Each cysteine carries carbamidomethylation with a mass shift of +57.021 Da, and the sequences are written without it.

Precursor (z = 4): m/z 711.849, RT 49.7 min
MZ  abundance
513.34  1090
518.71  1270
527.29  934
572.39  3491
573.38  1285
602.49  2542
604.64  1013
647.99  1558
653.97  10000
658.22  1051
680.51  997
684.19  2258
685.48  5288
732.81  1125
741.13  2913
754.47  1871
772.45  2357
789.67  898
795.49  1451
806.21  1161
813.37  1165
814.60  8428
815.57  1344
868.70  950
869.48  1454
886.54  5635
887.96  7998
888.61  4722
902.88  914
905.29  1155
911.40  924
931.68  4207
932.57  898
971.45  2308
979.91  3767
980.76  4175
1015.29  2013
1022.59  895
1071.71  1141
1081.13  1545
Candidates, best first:
* KDVTGALSNPSFFNYGVESHEAYRR | probable
Molecular formula: C126H186N36O40
Calculated monoisotopic mass: 2843.3627 Da
Share of listed intensity explained: 63%
Backbone bonds with an ion: 10 of 24
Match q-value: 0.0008
Residues whose order the peaks leave open: K1-A6, G16-R25
Ions assigned:
572.39,b6
573.38,b6 13C
602.49,y10(2+)
653.97,y16(3+)
684.19,y11(2+)
685.48,b7
741.13,y12(2+)
754.47,b8-18
772.45,b8
814.60,y13(2+)
869.48,b9-17
886.54,b9
887.96,y14(2+)
931.68,y15(2+)
979.91,y16(2+)

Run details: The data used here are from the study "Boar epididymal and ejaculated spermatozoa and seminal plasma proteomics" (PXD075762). Source species: Sus scrofa domesticus. The protease here was trypsin. Recorded with CID fragmentation (instrument: LTQ Orbitrap Velos). Low-resolution MS/MS; allow 0.5 m/z on fragment masses.